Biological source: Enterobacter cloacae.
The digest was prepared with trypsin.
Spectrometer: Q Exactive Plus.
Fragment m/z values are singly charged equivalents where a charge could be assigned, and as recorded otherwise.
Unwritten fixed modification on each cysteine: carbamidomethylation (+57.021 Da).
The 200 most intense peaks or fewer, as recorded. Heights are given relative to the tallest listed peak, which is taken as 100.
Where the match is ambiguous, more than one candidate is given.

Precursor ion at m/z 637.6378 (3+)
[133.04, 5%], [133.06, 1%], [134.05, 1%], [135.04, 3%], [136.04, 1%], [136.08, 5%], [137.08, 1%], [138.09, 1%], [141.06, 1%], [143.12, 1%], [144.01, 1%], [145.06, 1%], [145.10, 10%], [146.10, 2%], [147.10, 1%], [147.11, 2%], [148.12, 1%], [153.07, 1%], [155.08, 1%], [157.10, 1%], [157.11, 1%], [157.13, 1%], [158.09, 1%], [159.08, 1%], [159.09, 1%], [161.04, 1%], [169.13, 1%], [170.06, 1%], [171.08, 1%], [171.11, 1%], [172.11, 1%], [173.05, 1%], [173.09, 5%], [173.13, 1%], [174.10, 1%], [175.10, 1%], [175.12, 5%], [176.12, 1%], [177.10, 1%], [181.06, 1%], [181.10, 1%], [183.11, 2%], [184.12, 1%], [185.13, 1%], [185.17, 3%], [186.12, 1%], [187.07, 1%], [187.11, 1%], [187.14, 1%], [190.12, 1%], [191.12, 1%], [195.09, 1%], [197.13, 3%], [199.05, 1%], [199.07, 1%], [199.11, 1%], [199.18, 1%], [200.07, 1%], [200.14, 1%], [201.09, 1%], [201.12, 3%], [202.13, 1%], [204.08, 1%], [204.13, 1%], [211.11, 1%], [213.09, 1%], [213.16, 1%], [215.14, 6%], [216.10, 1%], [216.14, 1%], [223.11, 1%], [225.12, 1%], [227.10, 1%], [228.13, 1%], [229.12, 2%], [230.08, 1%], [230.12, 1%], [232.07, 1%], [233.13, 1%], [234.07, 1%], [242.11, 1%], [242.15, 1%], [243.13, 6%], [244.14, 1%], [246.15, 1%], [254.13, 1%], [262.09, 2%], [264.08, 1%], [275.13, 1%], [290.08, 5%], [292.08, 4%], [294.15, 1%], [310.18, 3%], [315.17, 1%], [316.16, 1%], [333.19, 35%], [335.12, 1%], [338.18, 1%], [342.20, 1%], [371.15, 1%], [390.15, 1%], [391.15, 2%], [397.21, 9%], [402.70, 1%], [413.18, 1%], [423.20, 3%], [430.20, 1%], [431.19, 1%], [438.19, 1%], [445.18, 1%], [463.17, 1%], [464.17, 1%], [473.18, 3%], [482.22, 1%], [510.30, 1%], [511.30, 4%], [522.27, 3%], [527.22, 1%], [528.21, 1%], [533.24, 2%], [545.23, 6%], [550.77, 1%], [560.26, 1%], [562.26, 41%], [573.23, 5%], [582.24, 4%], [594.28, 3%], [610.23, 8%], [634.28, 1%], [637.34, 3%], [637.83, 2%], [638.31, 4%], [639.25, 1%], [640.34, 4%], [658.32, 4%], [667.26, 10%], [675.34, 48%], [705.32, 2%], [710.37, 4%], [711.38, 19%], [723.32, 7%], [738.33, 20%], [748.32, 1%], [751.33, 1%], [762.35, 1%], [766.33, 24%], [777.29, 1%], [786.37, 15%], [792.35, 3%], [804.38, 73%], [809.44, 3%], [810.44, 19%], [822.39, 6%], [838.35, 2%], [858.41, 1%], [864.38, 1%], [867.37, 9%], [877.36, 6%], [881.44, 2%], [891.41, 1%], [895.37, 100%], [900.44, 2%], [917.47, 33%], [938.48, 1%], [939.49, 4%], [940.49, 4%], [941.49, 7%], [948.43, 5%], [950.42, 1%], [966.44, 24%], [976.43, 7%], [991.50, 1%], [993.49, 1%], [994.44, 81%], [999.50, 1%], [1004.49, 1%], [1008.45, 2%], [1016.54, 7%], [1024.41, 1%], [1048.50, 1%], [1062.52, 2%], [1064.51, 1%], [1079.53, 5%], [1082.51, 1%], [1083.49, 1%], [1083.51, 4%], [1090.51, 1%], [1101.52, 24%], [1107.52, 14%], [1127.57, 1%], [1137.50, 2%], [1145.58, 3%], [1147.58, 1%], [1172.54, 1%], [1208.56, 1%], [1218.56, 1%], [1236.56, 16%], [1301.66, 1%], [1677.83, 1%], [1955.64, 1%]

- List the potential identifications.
  GDYHHGVEVIEINDGTR [very high, 99%]

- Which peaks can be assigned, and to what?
  136.08  imm. Y
137.08  imm. Y iso1
141.06  int GT-H2O
145.06  a2
157.10  int GV
157.11  y1-H2O
158.09  y1-NH3
159.08  int GT
173.05  b2
175.12  y1
176.12  y1 iso1
185.17  int VI-CO
195.09  int HG
200.14  int IN-CO
201.12  int VE-CO
202.13  int VE-CO iso1
211.11  int VE-H2O
213.16  int VI
215.14  int IE-CO
216.10  y4-NH3^2
216.14  int IE-CO iso1
225.12  int IE-H2O
228.13  int IN
229.12  int VE
230.08  int ND
230.12  int VE iso1
243.13  int IE
244.14  int IE iso1
275.13  int HH
294.15  int HGV
315.17  y3-H2O
316.16  y3-NH3
333.19  y3
338.18  y6^2
342.20  int EVI
402.70  y7^2
423.20  int HGVE
430.20  y4-H2O
431.19  y4-NH3
438.19  int YHH
445.18  a4
473.18  b4
545.23  y5-NH3
562.26  y5
582.24  a5
610.23  b5
658.32  y6-NH3
667.26  b6
675.34  y6
738.33  a7
748.32  b7-H2O
766.33  b7
786.37  y7-H2O
804.38  y7
867.37  a8
877.36  b8-H2O
895.37  b8
900.44  y8-NH3
917.47  y8
966.44  a9
976.43  b9-H2O
994.44  b9
999.50  y9-NH3
1016.54  y9
1079.53  a10
1107.52  b10
1127.57  y10-H2O
1145.58  y10
1208.56  a11
1218.56  b11-H2O
1236.56  b11
1301.66  y12

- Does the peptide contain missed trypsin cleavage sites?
  Missed cleavages: none.